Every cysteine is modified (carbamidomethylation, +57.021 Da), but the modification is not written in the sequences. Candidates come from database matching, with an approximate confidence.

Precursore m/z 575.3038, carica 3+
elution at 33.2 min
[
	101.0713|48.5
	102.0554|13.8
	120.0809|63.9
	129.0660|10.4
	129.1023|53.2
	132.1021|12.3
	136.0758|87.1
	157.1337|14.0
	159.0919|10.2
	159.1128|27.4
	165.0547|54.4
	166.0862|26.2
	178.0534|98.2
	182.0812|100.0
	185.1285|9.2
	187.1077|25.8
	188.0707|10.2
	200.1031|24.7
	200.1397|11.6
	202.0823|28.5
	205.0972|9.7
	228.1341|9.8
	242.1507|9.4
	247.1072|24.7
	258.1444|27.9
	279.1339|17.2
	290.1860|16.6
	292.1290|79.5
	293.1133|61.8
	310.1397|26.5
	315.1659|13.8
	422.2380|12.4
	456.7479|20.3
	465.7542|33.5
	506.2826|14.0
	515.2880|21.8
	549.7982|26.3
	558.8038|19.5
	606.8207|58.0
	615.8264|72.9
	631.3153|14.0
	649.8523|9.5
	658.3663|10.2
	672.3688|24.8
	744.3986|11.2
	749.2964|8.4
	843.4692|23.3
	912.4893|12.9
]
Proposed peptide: KGRSSDLVSVSNLAQY - 0.99
Molecular formula: C73H122N22O26
Calculated monoisotopic mass: 1722.8901 Da
Cleavages seen: 10 of 15
Taxon: Macrostomum lignano
Measured neutral mass: 1722.890 Da
Specificity: one end was not made by the enzyme
Residues the ladder does not order: K1-D6
Fragment matches: 101.0713 (imm. Q); 136.0758 (imm. Y); 157.1337 (int. LA-CO); 159.1128 (int. VS-CO); 182.0812 (y1); 185.1285 (int. LA); 187.1077 (int. VS); 200.1031 (int. AQ); 200.1397 (int. NL-CO); 202.0823 (int. SN); 228.1341 (int. NL); 292.1290 (y2-H2O); 293.1133 (y2-NH3); 310.1397 (y2); 315.1659 (int. SNL); 422.2380 (b8 2+); 456.7479 (b9-H2O 2+); 465.7542 (b9 2+); 506.2826 (b10-H2O 2+); 515.2880 (b10 2+); 549.7982 (b11-H2O 2+); 558.8038 (b11 2+); 606.8207 (b12-H2O 2+); 615.8264 (b12 2+); 631.3153 (b6); 672.3688 (b13 2+); 744.3986 (b7); 843.4692 (b8); 912.4893 (b9-H2O)

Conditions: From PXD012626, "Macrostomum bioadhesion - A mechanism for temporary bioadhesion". The sample originates from Macrostomum lignano. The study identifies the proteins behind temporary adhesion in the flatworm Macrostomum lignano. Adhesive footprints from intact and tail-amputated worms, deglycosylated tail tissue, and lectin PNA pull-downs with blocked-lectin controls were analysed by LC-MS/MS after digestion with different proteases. Sample details: strain: DV1; material: adhesive footprints. The peptides result from digestion with chymotrypsin. Fragment spectra were generated by HCD and measured on Q Exactive.